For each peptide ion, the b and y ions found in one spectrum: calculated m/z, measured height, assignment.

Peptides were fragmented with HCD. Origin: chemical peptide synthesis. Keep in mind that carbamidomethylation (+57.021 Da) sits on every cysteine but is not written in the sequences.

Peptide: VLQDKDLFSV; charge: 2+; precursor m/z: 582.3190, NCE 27
118.0863 244 y1
205.1183 999 y2
213.1598 466 b2
341.2183 96 b3
352.1867 72 y3
406.7292 13 b7²⁺
456.2453 43 b4
476.2427 71 y8²⁺
480.2635 22 b8²⁺
523.7795 73 b9²⁺
532.7848 84 y9²⁺
584.3402 26 b5
699.3672 97 b6
708.3926 73 y6
812.4512 365 b7
823.4196 306 y7
951.4782 663 y8
959.5197 508 b8
1046.5516 150 b9
1064.5623 105 y9

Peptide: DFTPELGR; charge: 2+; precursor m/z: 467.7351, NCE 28
175.1190 14 y1
232.1404 32 y2
263.1026 353 b2
286.1635 353 y5²⁺
336.6874 150 y6²⁺
345.2245 90 y3
364.1503 108 b3
474.2671 88 y4
571.3198 999 y5
672.3675 281 y6

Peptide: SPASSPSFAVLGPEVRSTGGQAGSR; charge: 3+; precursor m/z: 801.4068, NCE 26
175.1190 17 y1
185.0921 194 b2
256.1292 253 b3
343.1612 147 b4
430.1932 156 b5
488.7496 4 y10²⁺
527.2460 7 b6
538.2838 45 y11²⁺
614.2780 12 b7
632.3110 6 y7
651.3315 34 y13²⁺
679.8422 186 y14²⁺
733.3588 5 y8
736.3842 126 y15²⁺
761.3464 12 b8
785.9185 103 y16²⁺
820.3907 6 y9
821.4370 143 y17²⁺
832.3835 7 b9
894.9712 64 y18²⁺
931.4520 17 b10
938.4872 71 y19²⁺
942.9761 6 b20²⁺
987.0136 999 y20²⁺
1030.5297 295 y21²⁺
1044.5360 13 b11
1074.0457 286 y22²⁺
1075.5603 48 y11
1101.5575 7 b12
1109.5642 173 y23²⁺

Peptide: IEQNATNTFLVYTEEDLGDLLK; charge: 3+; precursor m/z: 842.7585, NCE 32
147.1128 320 y1
243.1339 461 b2
260.1969 201 y2
371.1925 116 b3
373.2809 228 y3
485.2354 106 b4
488.3079 144 y4
545.3293 427 y5
556.2725 164 b5
658.4134 453 y6
773.4404 440 y7
872.4108 141 b8
902.4829 611 y8
1031.5255 557 y9
1132.5634 999 b10
1132.5732 999 y10
1295.6366 913 y11
1394.6951 326 b12
1394.7050 326 y12

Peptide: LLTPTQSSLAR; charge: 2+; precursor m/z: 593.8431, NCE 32
175.1190 85 y1
227.1754 659 b2
246.1561 28 y2
328.2231 178 b3
331.1850 12 y6²⁺
359.2401 21 y3
381.7089 36 y7²⁺
430.2352 736 y8²⁺
480.7591 456 y9²⁺
533.3042 238 y5
661.3628 210 y6
762.4105 245 y7
828.4462 6 b8
859.4632 999 y8
960.5109 356 y9

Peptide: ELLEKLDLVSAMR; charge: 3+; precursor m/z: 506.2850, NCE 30
175.1190 80 y1
232.6179 26 y4²⁺
243.1339 83 b2
282.1521 20 y5²⁺
306.1594 64 y2
377.1966 130 y3
464.2286 999 y4
485.2606 24 b4
516.7972 102 y9²⁺
563.2970 316 y5
581.3184 95 y10²⁺
637.8605 108 y11²⁺
676.3810 68 y6
694.4025 27 y12²⁺
726.4396 8 b6
791.4080 110 y7
841.4666 39 b7
904.4921 84 y8
954.5506 31 b8
1032.5870 22 y9

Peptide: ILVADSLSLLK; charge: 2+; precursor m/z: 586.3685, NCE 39
147.1128 193 y1
227.1754 999 b2
260.1969 183 y2
326.2438 80 b3
373.2809 164 y3
460.3130 261 y4
573.3970 53 y5
599.3399 14 b6
660.4291 230 y6
775.4560 258 y7
799.4560 20 b8
846.4931 578 y8
945.5615 558 y9
1058.6456 100 y10

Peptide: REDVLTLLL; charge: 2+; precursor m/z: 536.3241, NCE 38
132.1019 203 y1
245.1860 287 y2
286.1510 12 b2
357.6927 46 b6²⁺
401.1779 237 b3
500.2463 340 b4
613.3304 292 b5
714.3781 959 b6
827.4622 999 b7
940.5462 143 b8

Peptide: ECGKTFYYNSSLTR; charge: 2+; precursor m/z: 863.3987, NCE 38
175.1190 381 y1
276.1666 96 y2
290.0805 181 b2
347.1020 37 b3
389.2507 62 y3
475.1969 44 b4
476.2827 115 y4
563.3148 193 y5
576.2446 87 b5
677.3577 343 y6
690.3513 33 y11²⁺
723.3130 24 b6
798.8774 24 y13²⁺
840.4210 684 y7
1003.4843 813 y8
1150.5527 840 y9
1251.6005 999 y10
1379.6954 51 y11
1436.7168 175 y12

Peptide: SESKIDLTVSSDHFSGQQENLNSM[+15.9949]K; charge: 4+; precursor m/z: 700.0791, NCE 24
147.1128 59 y1
217.0819 126 b2
294.1482 46 y2
304.1139 14 b3
304.6573 26 y5²⁺
330.6636 8 b6²⁺
361.6787 58 y6²⁺
381.1802 156 y3
387.2056 30 b7²⁺
426.2000 31 y7²⁺
432.2089 22 b4
437.7295 142 b8²⁺
487.2637 81 b9²⁺
490.2293 111 y8²⁺
495.2232 441 y4
530.7797 66 b10²⁺
545.2930 41 b5
564.2688 21 b16³⁺
606.9550 113 b17³⁺
608.3073 262 y5
641.9549 14 y17³⁺
649.6412 98 b18³⁺
660.3199 68 b6
692.6554 111 b19³⁺
700.3386 999 b13²⁺
722.3502 599 y6
730.6697 21 b20³⁺
768.3490 162 y13²⁺
768.3644 162 b21³⁺
773.4039 154 b7
773.8728 49 b14²⁺
817.3889 156 b15²⁺
835.3893 41 b23³⁺
845.8996 211 b16²⁺
851.3928 324 y7
861.0781 34 y23³⁺
869.3785 49 y15²⁺
874.4517 256 b8
884.4012 18 b24³⁺
909.9288 570 b17²⁺
912.8945 200 y16²⁺
962.4287 135 y17²⁺
973.5201 62 b9
973.9581 205 b18²⁺
979.4513 77 y8
1038.4795 100 b19²⁺
1095.5009 70 b20²⁺
1262.6111 12 b12

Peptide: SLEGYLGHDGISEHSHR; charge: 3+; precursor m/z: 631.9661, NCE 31
175.1190 186 y1
201.1234 462 b2
376.6754 97 y6²⁺
399.2099 104 y3
536.2688 130 y4
587.7711 209 y10²⁺
616.2818 556 y11²⁺
672.8238 451 y12²⁺
720.3563 197 b7
752.3434 188 y6
754.3555 188 y13²⁺
782.8662 839 y14²⁺
847.3875 999 y15²⁺
922.4490 268 y8
1037.4760 111 y9